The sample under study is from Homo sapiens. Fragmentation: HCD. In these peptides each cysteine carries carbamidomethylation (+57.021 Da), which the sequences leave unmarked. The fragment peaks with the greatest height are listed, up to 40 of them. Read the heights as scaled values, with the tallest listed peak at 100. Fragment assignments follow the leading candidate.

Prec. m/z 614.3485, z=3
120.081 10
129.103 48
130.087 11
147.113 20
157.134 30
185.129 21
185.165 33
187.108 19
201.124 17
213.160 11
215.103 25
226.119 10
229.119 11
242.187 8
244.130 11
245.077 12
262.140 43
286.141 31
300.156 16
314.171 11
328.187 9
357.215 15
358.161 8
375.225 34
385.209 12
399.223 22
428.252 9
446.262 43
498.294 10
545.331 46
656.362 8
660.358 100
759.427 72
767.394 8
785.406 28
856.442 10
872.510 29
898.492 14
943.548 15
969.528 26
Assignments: 147.113 y1, 262.140 y2, 375.225 y3, 446.262 y4, 545.331 y5, 660.358 y6, 759.427 y7, 872.510 y8, 943.548 y9, 242.187 b2, 357.215 b3, 656.362 b6, 785.406 b7, 898.492 b8, 969.528 b9, 129.103 y1-H2O, 130.087 y1-NH3, 244.130 y2-H2O, 428.252 y4-H2O, 767.394 b7-H2O, 157.134 int. LA-CO, 185.129 int. LA, 185.165 int. LV-CO, 187.108 int. VD-CO, 201.124 int. DL-CO, 213.160 int. LV, 215.103 int. VD, 229.119 int. DL, 245.077 int. DE, 286.141 int. DVA, 300.156 int. DLA, 314.171 int. ELA, 328.187 int. LVD, 358.161 int. DEL, 385.209 int. VDVA, 399.223 int. ALVD
Interpretation: LKDLADELALVDVALDK
Confidence in the match: almost certain, 99%
Not ruled out: nothing close
Theoretical neutral mass: 1840.0193 Da; Error: +2.3 ppm; Backbone bonds with an ion: 13 of 16; Protein match: L-lactate dehydrogenase C chain (LDHC, P07864); Residues: 41-57; Protein's organism: Homo sapiens; Measured neutral mass: 1840.024 Da; Order not fixed by the main ion series: L1-K2, L4-D6